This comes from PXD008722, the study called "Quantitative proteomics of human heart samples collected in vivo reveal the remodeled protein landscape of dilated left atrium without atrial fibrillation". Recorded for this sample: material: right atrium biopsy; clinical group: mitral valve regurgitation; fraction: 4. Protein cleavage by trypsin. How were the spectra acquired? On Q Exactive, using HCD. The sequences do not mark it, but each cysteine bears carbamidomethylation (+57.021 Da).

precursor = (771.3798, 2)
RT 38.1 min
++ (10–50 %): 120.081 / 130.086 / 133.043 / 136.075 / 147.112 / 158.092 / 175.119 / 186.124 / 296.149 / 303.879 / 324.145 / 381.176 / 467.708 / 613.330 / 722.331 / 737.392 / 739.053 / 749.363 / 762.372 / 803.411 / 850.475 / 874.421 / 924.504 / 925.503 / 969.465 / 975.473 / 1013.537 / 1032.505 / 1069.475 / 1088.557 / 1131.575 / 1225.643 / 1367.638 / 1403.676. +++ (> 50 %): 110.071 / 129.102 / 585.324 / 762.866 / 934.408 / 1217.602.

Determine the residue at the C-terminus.
Arginine [R].

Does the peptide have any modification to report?
None to report.

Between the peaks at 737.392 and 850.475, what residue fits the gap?
gap=113.083; residue=leucine or isoleucine (L/I); residue mass=113.084

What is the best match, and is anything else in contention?
* CPDRYLTYLNAR, 99%

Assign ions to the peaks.
762.866 -> p-NH3++; 585.324 -> y9++; 175.119 -> y1+; 762.372 -> p-H2O++; 1013.537 -> y8+; 136.075 -> imm Y; 133.043 -> a1+; 737.392 -> y6+; 1069.475 -> b8+; 850.475 -> y7+; 158.092 -> y1-NH3+; 1367.638 -> b11+

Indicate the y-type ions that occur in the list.
y1, y6, y7, y8 and y9.

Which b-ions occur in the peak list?
b8 and b11.

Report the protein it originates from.
Choline transporter-like protein 2 (SLC44A2, Q8IWA5), residues 116 to 127.

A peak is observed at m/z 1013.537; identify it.
Assignment for m/z 1013.537: y8+, i.e. the last 8 residues (YLTYLNAR), charge 1+.